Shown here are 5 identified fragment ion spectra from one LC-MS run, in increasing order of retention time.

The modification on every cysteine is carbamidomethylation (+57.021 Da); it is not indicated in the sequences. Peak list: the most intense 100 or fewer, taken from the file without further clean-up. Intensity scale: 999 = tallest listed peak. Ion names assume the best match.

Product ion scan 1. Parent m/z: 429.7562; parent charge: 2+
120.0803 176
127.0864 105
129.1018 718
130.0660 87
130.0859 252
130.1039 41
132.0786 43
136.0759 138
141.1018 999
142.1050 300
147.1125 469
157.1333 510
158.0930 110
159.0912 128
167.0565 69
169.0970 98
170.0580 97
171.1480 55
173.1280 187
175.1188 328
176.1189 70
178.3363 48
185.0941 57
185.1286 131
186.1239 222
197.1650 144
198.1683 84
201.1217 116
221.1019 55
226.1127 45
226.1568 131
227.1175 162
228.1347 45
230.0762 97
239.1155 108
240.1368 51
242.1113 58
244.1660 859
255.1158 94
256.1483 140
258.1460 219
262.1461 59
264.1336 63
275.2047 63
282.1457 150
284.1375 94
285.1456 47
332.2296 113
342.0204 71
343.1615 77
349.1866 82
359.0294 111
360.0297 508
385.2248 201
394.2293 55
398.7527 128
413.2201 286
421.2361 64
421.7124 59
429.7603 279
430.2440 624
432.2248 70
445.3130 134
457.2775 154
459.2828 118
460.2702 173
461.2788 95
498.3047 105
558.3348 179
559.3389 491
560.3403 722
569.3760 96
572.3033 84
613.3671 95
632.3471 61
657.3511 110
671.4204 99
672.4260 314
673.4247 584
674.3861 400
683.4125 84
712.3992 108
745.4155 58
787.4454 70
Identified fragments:
y1-H2O: 129.1018
y1-NH3: 130.0859
y1-H2O isotope: 130.1039
y1: 147.1125
a2: 157.1333
b2: 185.1286
y2: 275.2047
b3-NH3: 282.1457
y3: 332.2296
internal LND: 343.1615
y4: 445.3130
y5: 560.3403
y6-NH3: 657.3511
y6: 674.3861
b7: 712.3992
Top hit: ALNDLGKK
Confidence: high, 99%
PTMs: none | Measured neutral mass: 857.498 Da | Residues the ladder does not order: A1-L2

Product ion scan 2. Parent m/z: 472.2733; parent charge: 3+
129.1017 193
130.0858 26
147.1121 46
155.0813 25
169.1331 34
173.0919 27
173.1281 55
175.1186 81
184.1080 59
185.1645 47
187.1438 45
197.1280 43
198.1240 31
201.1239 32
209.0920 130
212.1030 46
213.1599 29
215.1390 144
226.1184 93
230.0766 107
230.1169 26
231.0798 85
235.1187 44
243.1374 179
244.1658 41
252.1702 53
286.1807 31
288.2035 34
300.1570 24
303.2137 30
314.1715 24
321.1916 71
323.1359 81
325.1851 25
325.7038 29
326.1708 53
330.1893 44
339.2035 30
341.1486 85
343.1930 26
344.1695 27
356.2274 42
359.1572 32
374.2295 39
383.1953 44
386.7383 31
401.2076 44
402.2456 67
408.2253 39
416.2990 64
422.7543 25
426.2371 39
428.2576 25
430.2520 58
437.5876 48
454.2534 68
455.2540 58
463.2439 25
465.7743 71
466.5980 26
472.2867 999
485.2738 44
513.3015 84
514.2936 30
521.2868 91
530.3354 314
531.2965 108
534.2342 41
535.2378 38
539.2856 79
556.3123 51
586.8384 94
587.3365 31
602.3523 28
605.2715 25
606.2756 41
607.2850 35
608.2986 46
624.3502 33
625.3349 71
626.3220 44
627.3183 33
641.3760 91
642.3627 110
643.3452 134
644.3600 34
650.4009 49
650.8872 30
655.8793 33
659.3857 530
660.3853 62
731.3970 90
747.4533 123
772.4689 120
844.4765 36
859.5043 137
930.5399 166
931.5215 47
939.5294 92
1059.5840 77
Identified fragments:
y1-H2O: 129.1017
y1-NH3: 130.0858
y1: 147.1121
internal SI-CO: 173.1281
internal SI: 201.1239
b2-NH3: 226.1184
b4++: 243.1374
y2: 303.2137
internal LEA: 314.1715
y5-H2O++: 321.1916
y5++: 330.1893
b3-NH3: 339.2035
b3: 356.2274
y6++: 386.7383
internal LEAS: 401.2076
y3: 416.2990
y7++: 430.2520
y8++: 465.7743
parent-NH3+++: 466.5980
b4: 485.2738
y9-H2O++: 521.2868
y4: 530.3354
b5-NH3: 539.2856
b5: 556.3123
y10++: 586.8384
y10++ isotope: 587.3365
b6-H2O: 625.3349
b6-NH3: 626.3220
y5-H2O: 641.3760
y5-NH3: 642.3627
b6: 643.3452
y11++: 650.8872
y5: 659.3857
y5 isotope: 660.3853
y6: 772.4689
y7: 859.5043
y8: 930.5399
y9: 1059.5840
Top hit: NKLEASIENLRK
Confidence: high, 99%
PTMs: none | Measured neutral mass: 1413.798 Da | Residues the ladder does not order: none

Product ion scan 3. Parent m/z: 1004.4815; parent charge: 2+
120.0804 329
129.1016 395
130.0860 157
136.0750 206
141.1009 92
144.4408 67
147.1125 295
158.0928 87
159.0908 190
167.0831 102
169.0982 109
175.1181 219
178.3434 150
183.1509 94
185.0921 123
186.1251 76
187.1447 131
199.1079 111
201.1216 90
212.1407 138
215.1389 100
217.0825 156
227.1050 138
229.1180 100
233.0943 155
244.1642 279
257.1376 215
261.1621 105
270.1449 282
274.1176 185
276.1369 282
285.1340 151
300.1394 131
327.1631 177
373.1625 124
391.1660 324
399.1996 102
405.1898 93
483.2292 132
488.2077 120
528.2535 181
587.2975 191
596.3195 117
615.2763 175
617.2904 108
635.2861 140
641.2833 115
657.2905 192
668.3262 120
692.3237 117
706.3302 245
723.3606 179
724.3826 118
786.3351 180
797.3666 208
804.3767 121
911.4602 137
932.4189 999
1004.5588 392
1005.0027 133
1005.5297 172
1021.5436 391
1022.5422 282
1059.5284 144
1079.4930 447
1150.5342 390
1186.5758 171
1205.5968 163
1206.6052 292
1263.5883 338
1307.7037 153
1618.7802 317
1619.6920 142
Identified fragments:
imm. F: 120.0804
y1-H2O: 129.1016
y1-NH3: 130.0860
imm. Y: 136.0750
y1: 147.1125
b2-CH4SO: 212.1407
y2: 244.1642
b2: 276.1369
internal PMA: 300.1394
b3-CH4SO: 327.1631
b3: 391.1660
b4: 488.2077
y7-NH3: 706.3302
y7: 723.3606
b7-NH3: 786.3351
y9: 911.4602
b8-H2O: 932.4189
b9-H2O: 1079.4930
y11: 1205.5968
Top hit: M[Oxidation]KDPMAIFFTSGTTGYPK
Confidence: fairly high, 90%
PTMs: oxidation on M1 | Measured neutral mass: 2006.948 Da | Residues the ladder does not order: M1-K2, M5-I7, T10-S11, G12-Y16

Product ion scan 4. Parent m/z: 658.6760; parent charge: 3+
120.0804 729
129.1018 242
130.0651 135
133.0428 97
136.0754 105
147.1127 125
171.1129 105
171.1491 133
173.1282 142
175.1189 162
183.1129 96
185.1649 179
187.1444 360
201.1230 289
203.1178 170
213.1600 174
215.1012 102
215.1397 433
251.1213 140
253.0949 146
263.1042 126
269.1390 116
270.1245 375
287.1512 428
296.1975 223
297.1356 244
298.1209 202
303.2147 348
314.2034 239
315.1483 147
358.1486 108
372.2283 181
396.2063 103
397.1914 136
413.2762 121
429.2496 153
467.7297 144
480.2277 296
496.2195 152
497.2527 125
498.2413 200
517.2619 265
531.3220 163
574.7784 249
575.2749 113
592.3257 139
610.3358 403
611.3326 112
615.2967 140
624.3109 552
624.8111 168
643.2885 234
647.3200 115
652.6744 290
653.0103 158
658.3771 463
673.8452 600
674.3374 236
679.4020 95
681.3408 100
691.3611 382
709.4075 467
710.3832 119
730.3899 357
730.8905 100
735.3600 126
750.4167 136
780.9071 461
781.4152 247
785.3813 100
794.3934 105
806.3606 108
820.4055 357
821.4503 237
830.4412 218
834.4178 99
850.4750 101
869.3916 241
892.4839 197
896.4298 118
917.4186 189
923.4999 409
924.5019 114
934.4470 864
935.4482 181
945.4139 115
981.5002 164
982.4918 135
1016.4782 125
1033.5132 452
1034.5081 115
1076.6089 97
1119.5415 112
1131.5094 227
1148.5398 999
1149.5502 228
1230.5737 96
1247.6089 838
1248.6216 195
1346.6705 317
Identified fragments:
y1-H2O: 129.1018
imm. C(cam): 133.0428
y1: 147.1127
internal VT-CO: 173.1282
internal VT-H2O: 183.1129
internal LV-CO: 185.1649
internal TL-CO: 187.1444
internal VT: 201.1230
internal LV: 213.1600
internal TL: 215.1397
a2: 287.1512
b2-H2O: 297.1356
b2-NH3: 298.1209
y2: 303.2147
b2: 315.1483
b3-H2O: 396.2063
b3-NH3: 397.1914
internal VTLV: 413.2762
y7++: 467.7297
b4-H2O: 497.2527
b4-NH3: 498.2413
y8++: 517.2619
y4: 531.3220
y9++: 574.7784
y9++ isotope: 575.2749
b5-H2O: 610.3358
y10-H2O++: 615.2967
y10++: 624.3109
y10++ isotope: 624.8111
parent-H2O+++: 652.6744
parent-H2O+++ isotope: 653.0103
y11++: 673.8452
y5-NH3: 674.3374
y5: 691.3611
b6-H2O: 709.4075
b6-NH3: 710.3832
y12++: 730.3899
y12++ isotope: 730.8905
y13++: 780.9071
y13++ isotope: 781.4152
y6: 820.4055
y14-H2O++: 821.4503
y14++: 830.4412
y7-NH3: 917.4186
b8-H2O: 923.4999
b8-H2O isotope: 924.5019
y7: 934.4470
y7 isotope: 935.4482
y8-NH3: 1016.4782
y8: 1033.5132
y8 isotope: 1034.5081
y9-NH3: 1131.5094
y9: 1148.5398
y9 isotope: 1149.5502
y10-NH3: 1230.5737
y10: 1247.6089
y10 isotope: 1248.6216
y11: 1346.6705
Top hit: QWVTLVVDVNECLDRK
Confidence: high, 99%
PTMs: only the fixed ones | Measured neutral mass: 1973.006 Da | Residues the ladder does not order: Q1-W2, L13-D14

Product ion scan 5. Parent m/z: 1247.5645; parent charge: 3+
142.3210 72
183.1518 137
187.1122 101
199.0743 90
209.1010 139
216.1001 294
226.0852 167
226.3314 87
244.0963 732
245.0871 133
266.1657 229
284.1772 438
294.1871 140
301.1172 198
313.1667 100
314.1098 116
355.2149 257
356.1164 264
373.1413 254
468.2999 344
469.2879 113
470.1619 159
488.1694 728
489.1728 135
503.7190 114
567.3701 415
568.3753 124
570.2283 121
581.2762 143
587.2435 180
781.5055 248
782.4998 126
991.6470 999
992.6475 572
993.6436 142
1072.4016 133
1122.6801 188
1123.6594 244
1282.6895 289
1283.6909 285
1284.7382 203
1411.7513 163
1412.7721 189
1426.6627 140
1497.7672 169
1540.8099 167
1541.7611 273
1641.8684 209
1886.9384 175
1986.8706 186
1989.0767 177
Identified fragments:
a2: 216.1001
b2-H2O: 226.0852
b2: 244.0963
y2-H2O: 266.1657
y2: 284.1772
internal GDQ: 301.1172
y3: 355.2149
b3-NH3: 356.1164
b3: 373.1413
y4: 468.2999
b4-H2O: 470.1619
b4: 488.1694
b4 isotope: 489.1728
y5: 567.3701
y5 isotope: 568.3753
b5: 587.2435
y7: 781.5055
y9: 991.6470
y9 isotope: 992.6475
y9 2nd isotope: 993.6436
y10: 1122.6801
y13: 1540.8099
y14: 1641.8684
Top hit: NEEDVGAGDQGLMFGYATDETEECMPLTIVLAHK
Confidence: fairly high, 90%
PTMs: only the fixed ones | Measured neutral mass: 3739.672 Da | Residues the ladder does not order: N1-E2, G6-E20, E22-C24, P26-L27, T28-I29, H33-K34

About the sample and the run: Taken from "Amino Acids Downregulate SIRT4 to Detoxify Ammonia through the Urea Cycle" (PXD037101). The sample was obtained from Mus musculus. Sample conditions: material: liver; extract: carbamyl-lysine peptide immunoenrichment. Proteins were digested with trypsin. Acquired on Orbitrap Fusion Lumos with HCD.